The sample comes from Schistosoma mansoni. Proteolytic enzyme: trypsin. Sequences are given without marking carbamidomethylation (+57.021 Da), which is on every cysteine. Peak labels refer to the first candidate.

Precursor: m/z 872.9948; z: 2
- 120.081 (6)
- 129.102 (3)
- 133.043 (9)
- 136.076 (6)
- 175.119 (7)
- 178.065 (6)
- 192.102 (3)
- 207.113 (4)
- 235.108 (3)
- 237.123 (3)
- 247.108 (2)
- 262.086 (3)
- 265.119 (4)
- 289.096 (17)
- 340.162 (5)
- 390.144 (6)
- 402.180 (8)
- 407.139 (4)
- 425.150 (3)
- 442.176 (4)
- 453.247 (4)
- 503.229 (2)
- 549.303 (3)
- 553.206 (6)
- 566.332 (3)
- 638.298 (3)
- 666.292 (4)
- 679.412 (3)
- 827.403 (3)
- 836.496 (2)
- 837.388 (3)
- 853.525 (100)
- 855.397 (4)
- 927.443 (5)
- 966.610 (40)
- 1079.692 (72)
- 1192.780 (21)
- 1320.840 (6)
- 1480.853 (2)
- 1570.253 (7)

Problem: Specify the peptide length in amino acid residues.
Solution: Length: 14 residues.

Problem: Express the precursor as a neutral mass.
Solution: Using (m/z − 1.00728) × 2, the mass is 1743.975 Da.

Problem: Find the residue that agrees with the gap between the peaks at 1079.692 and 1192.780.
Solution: They sit 113.088 apart, and that matches leucine or isoleucine (L/I) (residue mass 113.084).

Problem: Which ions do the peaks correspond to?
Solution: 175.119 y1 +R; 853.525 y7; 966.610 y8 +L; 1079.692 y9 +L; 1192.780 y10 +I; 1320.840 y11 +Q; 1480.853 y12 +C; 265.119 b2 +YT; 425.150 b3 +C; 553.206 b4 +Q; 666.292 b5 +I; 836.496 y7-NH3; 247.108 b2-H2O; 407.139 b3-H2O; 237.123 a2; 638.298 a5; 262.086 internal-TC; 289.096 internal-CQ; 340.162 internal-PNQ; 390.144 internal-TCQ; 402.180 internal-CQI; 453.247 internal-LPNQ; 503.229 internal-TCQI; 566.332 internal-PNQII; 679.412 internal-PNQIIL; 133.043 Imm-C(cam); 136.076 Imm-Y

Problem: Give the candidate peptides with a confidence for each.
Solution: YTCQILLPNQIILR - 99%